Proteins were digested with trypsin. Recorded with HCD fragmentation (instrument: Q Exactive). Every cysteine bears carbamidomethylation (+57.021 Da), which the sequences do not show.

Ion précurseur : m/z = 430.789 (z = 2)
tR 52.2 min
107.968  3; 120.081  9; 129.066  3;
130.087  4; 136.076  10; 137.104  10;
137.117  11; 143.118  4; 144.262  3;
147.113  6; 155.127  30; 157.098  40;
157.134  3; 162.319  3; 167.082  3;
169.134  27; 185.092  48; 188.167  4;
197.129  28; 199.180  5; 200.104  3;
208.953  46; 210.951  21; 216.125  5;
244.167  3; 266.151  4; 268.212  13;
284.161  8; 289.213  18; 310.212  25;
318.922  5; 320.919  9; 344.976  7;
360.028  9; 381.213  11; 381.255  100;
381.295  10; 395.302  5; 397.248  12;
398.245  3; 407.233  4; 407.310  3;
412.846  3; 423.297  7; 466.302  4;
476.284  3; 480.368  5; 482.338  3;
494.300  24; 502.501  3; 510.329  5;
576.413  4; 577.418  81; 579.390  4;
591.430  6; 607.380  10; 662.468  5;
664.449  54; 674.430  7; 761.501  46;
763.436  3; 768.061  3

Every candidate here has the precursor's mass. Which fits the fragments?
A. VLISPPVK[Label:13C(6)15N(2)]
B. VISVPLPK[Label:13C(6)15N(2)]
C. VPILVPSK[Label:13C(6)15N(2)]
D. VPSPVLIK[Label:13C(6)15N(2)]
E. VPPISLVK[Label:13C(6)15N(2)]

Which one? D, VPSPVLIK[Label:13C(6)15N(2)]. b and y ions matched to peaks: 5 for A, 3 for B, 7 for C, 12 for D and 7 for E.

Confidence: 99%
Fragment matches: 137.117 (y1-H2O); 155.127 (y1); 157.098 (internal-PS-CO); 167.082 (internal-PS-H2O); 169.134 (a2); 185.092 (internal-PS); 197.129 (b2); 266.151 (b3-H2O); 268.212 (y2); 284.161 (b3); 289.213 (y5++); 310.212 (internal-PVL); 381.213 (b4); 381.255 (y7++); 381.295 (y3); 397.248 (internal-SPVL); 423.297 (internal-PVLI); 480.368 (y4); 494.300 (internal-PSPVL); 577.418 (y5); 607.380 (internal-PSPVLI); 664.449 (y6); 761.501 (y7)